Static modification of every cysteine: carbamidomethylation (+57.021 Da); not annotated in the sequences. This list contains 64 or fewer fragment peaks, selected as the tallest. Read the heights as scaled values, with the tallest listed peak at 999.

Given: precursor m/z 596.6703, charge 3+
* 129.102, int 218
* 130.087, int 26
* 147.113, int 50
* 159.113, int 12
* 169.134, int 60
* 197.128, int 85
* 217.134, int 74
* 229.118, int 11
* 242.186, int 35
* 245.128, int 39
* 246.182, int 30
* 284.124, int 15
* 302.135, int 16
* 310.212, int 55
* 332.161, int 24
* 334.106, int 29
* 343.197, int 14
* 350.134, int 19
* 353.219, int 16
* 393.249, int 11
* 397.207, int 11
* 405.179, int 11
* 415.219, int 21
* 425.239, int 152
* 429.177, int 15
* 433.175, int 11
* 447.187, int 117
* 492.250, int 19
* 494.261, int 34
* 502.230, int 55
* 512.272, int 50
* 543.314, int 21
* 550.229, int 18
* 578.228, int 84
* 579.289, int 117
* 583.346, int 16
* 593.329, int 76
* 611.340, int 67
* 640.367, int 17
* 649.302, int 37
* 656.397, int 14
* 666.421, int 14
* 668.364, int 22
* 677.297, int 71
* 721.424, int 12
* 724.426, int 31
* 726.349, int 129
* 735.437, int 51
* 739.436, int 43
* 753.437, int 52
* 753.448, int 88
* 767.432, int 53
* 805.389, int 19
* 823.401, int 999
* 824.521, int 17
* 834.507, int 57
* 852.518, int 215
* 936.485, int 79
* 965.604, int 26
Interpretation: IKPVIDSVLPFSDMVK
Confidence in the match: 0.99
Other possibilities: none in contention
Elemental formula: C83H138N18O23S
Theoretical neutral mass: 1786.9903 Da
Organism: Nitrososphaera viennensis
Neutral mass: 1786.989 Da
Identified fragments:
147.113 → y1
246.182 → y2
492.250 → y4
726.349 → y6
823.401 → y7
936.485 → y8
242.186 → b2
666.421 → b6
753.448 → b7
852.518 → b8
965.604 → b9
129.102 → y1-H2O
130.087 → y1-NH3
805.389 → y7-H2O
735.437 → b7-H2O
834.507 → b8-H2O
640.367 → b12-NH3++
824.521 → a8
169.134 → internal-PV-CO
197.128 → internal-PV
217.134 → internal-PF-CO
229.118 → internal-ID
245.128 → internal-PF
284.124 → internal-DSV-H2O
302.135 → internal-DSV
310.212 → internal-PVI
332.161 → internal-PFS
334.106 → internal-SDM
350.134 → internal-FSD
415.219 → internal-VIDS
425.239 → internal-PVID
433.175 → internal-SDMV
447.187 → internal-PFSD
512.272 → internal-PVIDS
578.228 → internal-PFSDM
611.340 → internal-PVIDSV
677.297 → internal-PFSDMV

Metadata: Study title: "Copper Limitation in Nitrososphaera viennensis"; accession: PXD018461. Source species: Nitrososphaera viennensis EN76. The proteins had been digested by trypsin. Acquisition was done on Q Exactive Plus. Charge deconvolution was applied to those fragments whose charge was readable.